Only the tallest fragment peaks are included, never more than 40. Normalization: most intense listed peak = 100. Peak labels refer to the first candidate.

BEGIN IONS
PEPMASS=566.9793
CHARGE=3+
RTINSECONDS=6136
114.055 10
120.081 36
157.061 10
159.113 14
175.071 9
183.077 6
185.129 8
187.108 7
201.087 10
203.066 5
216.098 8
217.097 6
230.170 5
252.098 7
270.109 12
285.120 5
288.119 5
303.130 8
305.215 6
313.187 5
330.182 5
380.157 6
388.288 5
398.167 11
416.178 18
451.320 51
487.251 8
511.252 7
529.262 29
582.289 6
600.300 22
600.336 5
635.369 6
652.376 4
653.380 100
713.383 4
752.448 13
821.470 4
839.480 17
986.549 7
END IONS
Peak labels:
| m/z | ion |
|---|---|
| 451.320 | y(1) +K[TMTpro] |
| 653.380 | y(3) +SD |
| 752.448 | y(4) +V |
| 839.480 | y(5) +S |
| 986.549 | y(6) +F |
| 114.055 | b(1) +[Acetyl]-A |
| 201.087 | b(2) +S |
| 288.119 | b(3) +S |
| 416.178 | b(4) +Q |
| 529.262 | b(5) +L |
| 600.300 | b(6) +A |
| 713.383 | b(7) +L |
| 635.369 | y(3)-H2O |
| 821.470 | y(5)-H2O |
| 183.077 | b(2)-H2O |
| 270.109 | b(3)-H2O |
| 398.167 | b(4)-H2O |
| 511.252 | b(5)-H2O |
| 582.289 | b(6)-H2O |
| 157.061 | SS-H2O internal |
| 159.113 | SV-CO internal |
| 175.071 | SS internal |
| 185.129 | LA internal |
| 187.108 | SV internal |
| 203.066 | SD internal |
| 216.098 | SQ internal |
| 285.120 | SSQ-H2O internal |
| 303.130 | SSQ internal |
| 313.187 | QLA internal |
| 120.081 | immonium F |
| 305.215 | intact tag |
Match: [Acetyl]-ASSQLALFSVSDK[TMTpro]
Confidence: 99%
Not ruled out: none found
Modified residues: acetylation on the N-terminus and a TMTpro tag on K13
Molecular formula: C69[13C]7H124N16[15N]2O25
Monoisotopic mass: 1697.9161 Da
Measured neutral mass: 1697.916 Da

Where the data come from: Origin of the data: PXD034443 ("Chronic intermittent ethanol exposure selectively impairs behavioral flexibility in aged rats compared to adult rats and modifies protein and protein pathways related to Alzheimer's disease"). Taxonomy: Rattus norvegicus. The sample: material: hippocampus; time: young adult (8 weeks old at start); tmt mix: ethanol gavage and water gavage rats; fraction: 3. Digestion enzyme: trypsin. Which instrument? Q Exactive HF.